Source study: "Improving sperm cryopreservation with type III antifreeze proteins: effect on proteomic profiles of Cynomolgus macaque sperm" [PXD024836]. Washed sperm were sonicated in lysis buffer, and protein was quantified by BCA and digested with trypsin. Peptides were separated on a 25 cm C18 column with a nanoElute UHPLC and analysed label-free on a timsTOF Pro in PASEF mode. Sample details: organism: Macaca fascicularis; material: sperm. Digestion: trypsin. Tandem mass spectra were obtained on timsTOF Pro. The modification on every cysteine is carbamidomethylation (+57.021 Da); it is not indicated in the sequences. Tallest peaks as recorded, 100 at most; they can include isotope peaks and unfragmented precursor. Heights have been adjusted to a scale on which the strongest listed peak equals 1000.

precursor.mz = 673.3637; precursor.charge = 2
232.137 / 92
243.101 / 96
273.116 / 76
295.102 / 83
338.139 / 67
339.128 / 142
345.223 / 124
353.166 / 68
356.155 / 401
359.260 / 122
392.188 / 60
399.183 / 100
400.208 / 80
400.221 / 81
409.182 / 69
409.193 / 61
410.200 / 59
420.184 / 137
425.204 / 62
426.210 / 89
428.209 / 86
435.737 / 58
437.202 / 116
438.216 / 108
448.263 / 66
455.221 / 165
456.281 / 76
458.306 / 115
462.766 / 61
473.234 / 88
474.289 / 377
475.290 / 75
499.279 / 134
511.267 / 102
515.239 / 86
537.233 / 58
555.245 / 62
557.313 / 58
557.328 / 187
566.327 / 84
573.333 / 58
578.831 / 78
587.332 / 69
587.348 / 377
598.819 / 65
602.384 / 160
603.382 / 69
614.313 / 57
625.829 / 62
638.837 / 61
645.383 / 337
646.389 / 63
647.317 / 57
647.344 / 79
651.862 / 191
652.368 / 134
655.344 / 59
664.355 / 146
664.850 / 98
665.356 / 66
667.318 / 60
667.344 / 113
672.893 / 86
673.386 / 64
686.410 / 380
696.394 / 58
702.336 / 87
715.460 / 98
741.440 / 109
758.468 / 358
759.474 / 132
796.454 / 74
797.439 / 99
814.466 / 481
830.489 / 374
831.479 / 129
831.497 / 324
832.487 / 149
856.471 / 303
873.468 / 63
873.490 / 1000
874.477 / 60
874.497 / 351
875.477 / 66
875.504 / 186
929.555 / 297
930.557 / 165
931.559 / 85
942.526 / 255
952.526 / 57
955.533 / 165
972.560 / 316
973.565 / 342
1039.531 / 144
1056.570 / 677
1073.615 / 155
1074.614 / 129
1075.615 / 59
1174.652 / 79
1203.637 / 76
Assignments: 273.116 (b3), 356.155 (b4-H2O), 359.260 (y3), 428.209 (b8-NH3++), 455.221 (b5-H2O), 456.281 (y4-H2O), 473.234 (b5), 474.289 (y4), 475.290 (y4 isotope), 499.279 (VDIK[Carbamyl] internal), 515.239 (DIK[Carbamyl]D internal), 578.831 (y10-H2O++), 645.383 (y5), 646.389 (y5 isotope), 664.355 (precursor-H2O++), 741.440 (y6-NH3), 758.468 (y6), 759.474 (y6 isotope), 856.471 (y7-NH3), 873.490 (y7), 874.497 (y7 isotope), 875.504 (y7 2nd isotope), 955.533 (y8-NH3), 972.560 (y8), 973.565 (y8 isotope), 1056.570 (y9-NH3), 1073.615 (y9), 1074.614 (y9 isotope), 1075.615 (y9 2nd isotope), 1174.652 (y10)
Top hit: GNTTVDIK[Carbamyl]DLVK
ID confidence: 90%
Alternative assignments: none close
Modifications: carbamylation on K8 | Molecular formula: C57H100N16O21 | Theoretical neutral mass: 1344.7249 Da | Matched intensity: 45% | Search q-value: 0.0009 | Neutral mass: 1344.713 Da | Residues whose order the peaks leave open: G1-N2, L10-K12